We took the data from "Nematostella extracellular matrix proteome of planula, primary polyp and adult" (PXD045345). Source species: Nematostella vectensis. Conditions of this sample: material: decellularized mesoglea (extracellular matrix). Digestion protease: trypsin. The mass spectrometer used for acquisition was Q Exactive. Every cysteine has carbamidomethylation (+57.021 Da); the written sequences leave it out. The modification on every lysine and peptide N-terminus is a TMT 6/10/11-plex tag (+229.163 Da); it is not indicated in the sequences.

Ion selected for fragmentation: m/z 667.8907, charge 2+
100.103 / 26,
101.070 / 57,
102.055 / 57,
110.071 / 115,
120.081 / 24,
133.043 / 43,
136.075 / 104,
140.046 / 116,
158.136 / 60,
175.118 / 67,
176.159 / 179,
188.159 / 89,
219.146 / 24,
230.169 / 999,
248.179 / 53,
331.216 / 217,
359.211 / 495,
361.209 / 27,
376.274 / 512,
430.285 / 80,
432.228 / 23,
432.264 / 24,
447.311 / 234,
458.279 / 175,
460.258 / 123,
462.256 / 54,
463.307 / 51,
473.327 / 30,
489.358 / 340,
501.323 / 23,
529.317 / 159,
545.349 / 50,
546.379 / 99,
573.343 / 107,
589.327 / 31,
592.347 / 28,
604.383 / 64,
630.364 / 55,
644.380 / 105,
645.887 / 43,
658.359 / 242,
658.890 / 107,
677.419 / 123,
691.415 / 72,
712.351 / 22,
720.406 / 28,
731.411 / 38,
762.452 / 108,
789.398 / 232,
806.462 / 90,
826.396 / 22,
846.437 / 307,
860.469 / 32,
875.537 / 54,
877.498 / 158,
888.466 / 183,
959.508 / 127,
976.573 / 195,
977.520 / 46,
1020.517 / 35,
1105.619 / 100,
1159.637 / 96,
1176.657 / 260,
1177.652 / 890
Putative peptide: EVAEMVAK
Match confidence: 99%
Mods: only the fixed ones
Molecular formula: C53[13C]8H105N11[15N]2O17S
Precursor mass error: -1.0 ppm
Protein's organism: Nematostella vectensis
Measured neutral mass: 1333.767 Da
Fragment matches: 376.274 is y1, 447.311 is y2, 546.379 is y3, 677.419 is y4, 806.462 is y5, 877.498 is y6, 976.573 is y7, 359.211 is b1, 458.279 is b2, 529.317 is b3, 658.359 is b4, 789.398 is b5, 888.466 is b6, 959.508 is b7, 860.469 is y6-NH3, 331.216 is a1, 430.285 is a2, 501.323 is a3, 630.364 is a4, 102.055 is imm. E, 230.169 is whole tag